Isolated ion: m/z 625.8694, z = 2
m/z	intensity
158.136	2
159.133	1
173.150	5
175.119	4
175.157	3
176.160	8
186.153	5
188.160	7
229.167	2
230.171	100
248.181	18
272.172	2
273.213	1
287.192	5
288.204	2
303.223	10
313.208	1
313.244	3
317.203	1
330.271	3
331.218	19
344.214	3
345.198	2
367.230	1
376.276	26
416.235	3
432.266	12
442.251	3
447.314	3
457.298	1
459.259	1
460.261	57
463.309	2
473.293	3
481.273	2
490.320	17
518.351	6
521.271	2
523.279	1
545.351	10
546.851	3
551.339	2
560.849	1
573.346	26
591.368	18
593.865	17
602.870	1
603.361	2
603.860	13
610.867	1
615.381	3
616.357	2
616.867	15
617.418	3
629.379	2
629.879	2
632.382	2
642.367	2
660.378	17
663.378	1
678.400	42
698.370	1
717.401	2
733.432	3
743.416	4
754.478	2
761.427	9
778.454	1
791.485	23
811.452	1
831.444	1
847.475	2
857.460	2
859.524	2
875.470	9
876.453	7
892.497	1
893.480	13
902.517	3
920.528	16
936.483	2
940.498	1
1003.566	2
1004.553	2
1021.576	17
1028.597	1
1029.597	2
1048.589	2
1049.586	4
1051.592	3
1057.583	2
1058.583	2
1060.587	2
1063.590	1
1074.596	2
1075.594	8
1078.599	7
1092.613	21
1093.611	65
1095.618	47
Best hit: (tmt)-TEISTNK(tmt)
Confidence: 99%
Modified residues: a TMT 6/10/11-plex tag on the N-terminus and a TMT 6/10/11-plex tag on K7
Monoisotopic mass: 1249.7284 Da
Mass error: -3.3 ppm
Bond coverage: 6 of 6
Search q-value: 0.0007
Stretches of unproven order: none
Fragment annotation:
230.171,whole tag
303.223,a1
331.218,b1
376.276,y1
432.266,a2
442.251,b2-H2O
460.261,b2
473.293,y2-NH3
490.320,y2
545.351,a3
573.346,b3
591.368,y3
616.867,precursor-H2O++
632.382,a4
642.367,b4-H2O
660.378,b4
678.400,y4
733.432,a5
743.416,b5-H2O
761.427,b5
791.485,y5
847.475,a6
857.460,b6-H2O
875.470,b6
902.517,y6-H2O
920.528,y6

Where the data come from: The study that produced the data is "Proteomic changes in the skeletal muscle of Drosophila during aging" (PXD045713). The sample comes from Drosophila melanogaster. Conditions of this sample: run type: fraction series; strain: w1118; material: thorax (skeletal muscle), male; mixed conditions: age 1 week and 8 weeks; fraction: 15. Protein digestion was performed with trypsin. Instrument: Orbitrap Fusion (fragmentation by HCD).